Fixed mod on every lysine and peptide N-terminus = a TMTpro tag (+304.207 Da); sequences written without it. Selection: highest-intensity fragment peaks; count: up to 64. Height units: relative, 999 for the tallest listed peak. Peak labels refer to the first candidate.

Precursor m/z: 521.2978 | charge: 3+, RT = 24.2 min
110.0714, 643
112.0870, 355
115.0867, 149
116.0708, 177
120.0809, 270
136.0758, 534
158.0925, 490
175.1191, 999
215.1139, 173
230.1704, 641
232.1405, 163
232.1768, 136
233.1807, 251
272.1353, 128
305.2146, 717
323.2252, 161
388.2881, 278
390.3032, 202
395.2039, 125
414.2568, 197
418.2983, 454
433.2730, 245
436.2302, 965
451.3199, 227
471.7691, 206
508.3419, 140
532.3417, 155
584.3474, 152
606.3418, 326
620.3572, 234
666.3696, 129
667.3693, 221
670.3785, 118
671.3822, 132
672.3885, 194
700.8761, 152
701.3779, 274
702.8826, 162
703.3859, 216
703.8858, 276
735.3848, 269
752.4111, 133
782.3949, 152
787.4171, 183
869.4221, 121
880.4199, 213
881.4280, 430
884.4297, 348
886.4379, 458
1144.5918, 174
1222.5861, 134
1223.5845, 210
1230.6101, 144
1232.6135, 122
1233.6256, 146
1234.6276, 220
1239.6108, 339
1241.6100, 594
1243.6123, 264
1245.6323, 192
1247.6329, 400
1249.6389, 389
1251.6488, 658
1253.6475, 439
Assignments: 112.0870 (immonium R-NH3); 136.0758 (immonium Y); 158.0925 (y1-NH3); 175.1191 (y1); 215.1139 (y2-NH3); 232.1405 (y2); 305.2146 (intact tag); 390.3032 (a1); 395.2039 (y3); 414.2568 (y4++); 418.2983 (b1); 471.7691 (y5++); 584.3474 (b5++); 620.3572 (b3); 735.3848 (b4); 1144.5918 (y7)
Top candidate: ISDDKYGR
Conf.: 0.99
Close rivals: none in contention
Chemical formula: C56[13C]14H114N14[15N]4O21; Calculated monoisotopic mass: 1560.8757 Da; Explained intensity: 29%; Bonds covered: 6 of 7; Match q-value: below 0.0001; Source protein: Coatomer subunit delta (ARCN1, P48444); Protein's organism: Homo sapiens; Neutral mass: 1560.872 Da

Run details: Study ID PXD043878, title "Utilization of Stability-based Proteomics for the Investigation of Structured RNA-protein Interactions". The sample was taken from Homo sapiens. Recorded for this sample: strain: LNCaP; material: nuclear lysate. The proteins underwent trypsin digestion. Peptides were fragmented with HCD and the spectra were recorded on Orbitrap Exploris 480.